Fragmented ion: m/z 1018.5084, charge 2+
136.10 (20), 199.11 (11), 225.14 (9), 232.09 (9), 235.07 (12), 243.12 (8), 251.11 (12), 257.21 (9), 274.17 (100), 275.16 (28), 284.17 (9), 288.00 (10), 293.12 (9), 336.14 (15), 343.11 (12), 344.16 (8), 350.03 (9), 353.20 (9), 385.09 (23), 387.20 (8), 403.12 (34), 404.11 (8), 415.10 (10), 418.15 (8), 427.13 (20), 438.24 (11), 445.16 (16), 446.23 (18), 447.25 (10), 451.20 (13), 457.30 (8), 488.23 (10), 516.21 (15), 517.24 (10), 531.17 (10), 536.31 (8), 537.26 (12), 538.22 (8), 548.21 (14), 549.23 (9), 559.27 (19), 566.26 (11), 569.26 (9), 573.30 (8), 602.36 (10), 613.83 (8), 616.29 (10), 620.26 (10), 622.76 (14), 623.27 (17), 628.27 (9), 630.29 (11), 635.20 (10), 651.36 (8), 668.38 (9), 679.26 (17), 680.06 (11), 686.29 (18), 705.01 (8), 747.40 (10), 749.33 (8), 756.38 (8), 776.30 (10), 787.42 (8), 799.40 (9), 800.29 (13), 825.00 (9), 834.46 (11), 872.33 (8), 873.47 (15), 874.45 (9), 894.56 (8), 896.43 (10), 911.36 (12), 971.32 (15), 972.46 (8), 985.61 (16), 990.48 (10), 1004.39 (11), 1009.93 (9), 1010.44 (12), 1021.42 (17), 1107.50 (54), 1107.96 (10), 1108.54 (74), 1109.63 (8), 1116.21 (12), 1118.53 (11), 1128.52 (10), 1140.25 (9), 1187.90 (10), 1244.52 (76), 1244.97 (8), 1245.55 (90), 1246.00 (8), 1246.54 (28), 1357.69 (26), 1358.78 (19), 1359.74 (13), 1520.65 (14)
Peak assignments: 136.10: imm(Y) | 274.17: y2 | 344.16: b3 | 427.13: b4-H2O | 445.16: b4 | 446.23: y4 | 488.23: a5 | 516.21: b5 | 559.27: y5 | 573.30: b10-H2O^2 | 613.83: y11-H2O^2 | 622.76: y11^2 | 651.36: a6 | 679.26: b6 | 873.47: y8 | 874.45: y8 isotope | 911.36: b8-H2O | 1107.50: y10 | 1244.52: y11 | 1357.69: y12 | 1358.78: y12 isotope | 1520.65: y13
Peptide: IDDTAYIHSFSNIIGDVR
Estimated confidence: 0.99
Mods: none | Chemical formula: C90H138N24O30 | Backbone bonds with an ion: 10 of 17 | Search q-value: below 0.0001 | Protein's organism: Trichodesmium erythraeum | Order taken from the database: I1-D3, S9-F10, S11-I13, G15-D16, V17-R18

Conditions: Taxon: Trichodesmium erythraeum IMS101. Sample conditions: strain: IMS101. Cleaved with trypsin. Acquisition instrument: Orbitrap Fusion. Low-resolution MS/MS; allow 0.5 m/z on fragment masses.